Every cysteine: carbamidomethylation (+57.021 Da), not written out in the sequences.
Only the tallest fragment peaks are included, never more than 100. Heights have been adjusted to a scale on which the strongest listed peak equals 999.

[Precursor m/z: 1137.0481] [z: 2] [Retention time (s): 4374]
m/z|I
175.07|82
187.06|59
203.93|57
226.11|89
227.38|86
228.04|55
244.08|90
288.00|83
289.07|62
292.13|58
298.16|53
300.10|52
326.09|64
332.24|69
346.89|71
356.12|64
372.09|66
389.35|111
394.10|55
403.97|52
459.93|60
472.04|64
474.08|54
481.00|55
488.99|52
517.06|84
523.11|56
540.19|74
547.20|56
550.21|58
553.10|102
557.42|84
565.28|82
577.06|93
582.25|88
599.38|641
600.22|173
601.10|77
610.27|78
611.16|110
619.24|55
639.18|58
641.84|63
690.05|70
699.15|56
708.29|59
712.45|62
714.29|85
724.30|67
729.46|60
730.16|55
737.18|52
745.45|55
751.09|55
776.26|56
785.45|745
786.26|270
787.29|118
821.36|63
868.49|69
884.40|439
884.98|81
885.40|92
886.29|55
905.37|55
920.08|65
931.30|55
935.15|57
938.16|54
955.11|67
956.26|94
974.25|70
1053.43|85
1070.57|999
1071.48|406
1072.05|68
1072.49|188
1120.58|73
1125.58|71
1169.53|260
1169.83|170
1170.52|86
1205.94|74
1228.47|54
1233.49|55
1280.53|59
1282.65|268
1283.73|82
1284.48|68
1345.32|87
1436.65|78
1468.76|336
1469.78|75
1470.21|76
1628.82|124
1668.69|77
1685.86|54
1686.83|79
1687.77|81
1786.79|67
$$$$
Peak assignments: 1070.57 -> y9 | 785.45 -> y7 | 599.38 -> y5 | 884.40 -> y8 | 1071.48 -> y9 M+1 | 1468.76 -> y13 | 786.26 -> y7 M+1 | 1282.65 -> y11 | 1169.53 -> y10 | 600.22 -> y5 M+1 | 1628.82 -> y14 | 389.35 -> y3 | 244.08 -> b2 | 226.11 -> b2-H2O | 582.25 -> y5-NH3 | 288.00 -> y2 | 1283.73 -> y11 M+1 | 175.07 -> y1 | 884.98 -> y16-H2O++ | 1469.78 -> y13 M+1 | 974.25 -> b10-NH3 | 356.12 -> b3-NH3 | 641.84 -> y11++ | 1685.86 -> y15
Candidate peptides:
1) NEEGGTGCGELVWVGEPITLR: almost certain, 99%
Mods: only the fixed ones
Elemental formula: C97H153N27O34S
Calculated monoisotopic mass: 2272.0794 Da
Mass error: +1.0 ppm
Matched intensity: 51%
Backbone bonds with an ion: 13 of 20
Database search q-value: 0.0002
Residues whose order the peaks leave open: N1-E2, E3-T6, G9-E10, G15-E16, P17-I18

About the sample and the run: enzyme=trypsin. Fragmentation by HCD. MS2 resolution: low (0.5 m/z tolerance).